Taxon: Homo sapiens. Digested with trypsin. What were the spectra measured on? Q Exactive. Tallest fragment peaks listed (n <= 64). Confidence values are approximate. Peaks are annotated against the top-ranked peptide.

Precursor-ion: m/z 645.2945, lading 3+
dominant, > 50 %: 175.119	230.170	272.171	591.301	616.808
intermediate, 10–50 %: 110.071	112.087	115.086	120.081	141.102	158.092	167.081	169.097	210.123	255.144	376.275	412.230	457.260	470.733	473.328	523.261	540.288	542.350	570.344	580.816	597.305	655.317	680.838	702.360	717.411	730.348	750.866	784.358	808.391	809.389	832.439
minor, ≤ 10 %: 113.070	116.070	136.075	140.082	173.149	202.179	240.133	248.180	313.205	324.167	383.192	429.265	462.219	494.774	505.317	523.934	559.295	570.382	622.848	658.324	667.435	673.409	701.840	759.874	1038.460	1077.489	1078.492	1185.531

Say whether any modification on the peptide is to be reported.
Yes. The peptide carries the following: a TMT 6/10/11-plex tag on the N-terminus, oxidation on M1 and phosphorylation on S12.

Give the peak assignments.
- 272.171: y2
- 591.301: b8++
- 175.119: y1
- 230.170: whole tag
- 120.081: imm(F)
- 540.288: y5-H3PO4
- 457.260: b3-CH4SO
- 730.348: y13-H3PO4++
- 470.733: y8-H3PO4++
- 570.344: b4-CH4SO
- 832.439: b6-CH4SO
- 255.144: y2-NH3
- 112.087: imm(R-NH3)
- 784.358: y7-H3PO4
- 158.092: y1-NH3
- 655.317: y6-H3PO4
- 412.230: y4-H3PO4
- 717.411: b5-CH4SO
- 701.840: y12-H3PO4++
- 658.324: y11-H3PO4++

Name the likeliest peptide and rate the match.
(tmt)-M(ox)GSIFDREDQAS(ph)PR (confident)